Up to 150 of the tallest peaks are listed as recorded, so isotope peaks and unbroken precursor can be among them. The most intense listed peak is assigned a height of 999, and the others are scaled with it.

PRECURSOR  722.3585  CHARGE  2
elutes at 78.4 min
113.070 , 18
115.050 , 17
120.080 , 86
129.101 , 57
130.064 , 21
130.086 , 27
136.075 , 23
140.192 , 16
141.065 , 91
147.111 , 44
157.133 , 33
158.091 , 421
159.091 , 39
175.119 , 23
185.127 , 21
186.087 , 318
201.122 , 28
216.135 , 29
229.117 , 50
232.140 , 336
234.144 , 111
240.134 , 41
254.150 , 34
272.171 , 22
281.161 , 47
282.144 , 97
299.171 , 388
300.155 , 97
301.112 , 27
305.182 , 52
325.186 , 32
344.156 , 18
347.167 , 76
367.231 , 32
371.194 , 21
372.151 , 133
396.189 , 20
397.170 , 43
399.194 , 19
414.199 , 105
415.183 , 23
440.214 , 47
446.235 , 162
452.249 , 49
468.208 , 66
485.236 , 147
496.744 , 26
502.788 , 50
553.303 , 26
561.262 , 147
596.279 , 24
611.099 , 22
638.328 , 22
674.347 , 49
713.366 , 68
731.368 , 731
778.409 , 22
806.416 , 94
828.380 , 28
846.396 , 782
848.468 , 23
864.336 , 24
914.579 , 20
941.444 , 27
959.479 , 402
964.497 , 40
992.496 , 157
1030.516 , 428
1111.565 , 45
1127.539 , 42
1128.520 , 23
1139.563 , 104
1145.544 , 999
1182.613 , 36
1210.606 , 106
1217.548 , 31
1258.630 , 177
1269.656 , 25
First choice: NAIDALDGLDVDGR
Match probability: 0.99
Mods: none | Chemical formula: C59H98N18O24 | Error: +1.6 ppm | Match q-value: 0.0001 | Protein's organism: Pisum sativum | Order not shown by the fragments: N1-A2
What each peak is: y11 at 1145.54, y8 at 846.40, y7 at 731.37, y10 at 1030.52, a2 at 158.09, y9 at 959.48, b3 at 299.17, y2 at 232.14, b2 at 186.09, y12 at 1258.63, y4 at 446.24, b5 at 485.24, y5 at 561.26, b4 at 414.20, int AID at 300.16, b3-NH3 at 282.14, y3 at 347.17, b5-NH3 at 468.21, int ID at 229.12, y6 at 674.35, b3-H2O at 281.16, b4-NH3 at 397.17, y11-H2O at 1127.54, int AI-CO at 157.13, y8-H2O at 828.38, int ID-CO at 201.12, y11-NH3 at 1128.52, y8-NH3²⁺ at 415.18, y1 at 175.12, int AI at 185.13, int AIDA at 371.19, b4-H2O at 396.19

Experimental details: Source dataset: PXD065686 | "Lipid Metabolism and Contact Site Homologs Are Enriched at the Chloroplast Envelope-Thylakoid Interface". Taxonomy: Lathyrus oleraceus. The sample: material: chloroplast membrane fraction; extract: sucrose gradient membrane fraction, in-gel tryptic digest. Peptides were produced with trypsin as the protease. Instrument | Orbitrap Eclipse.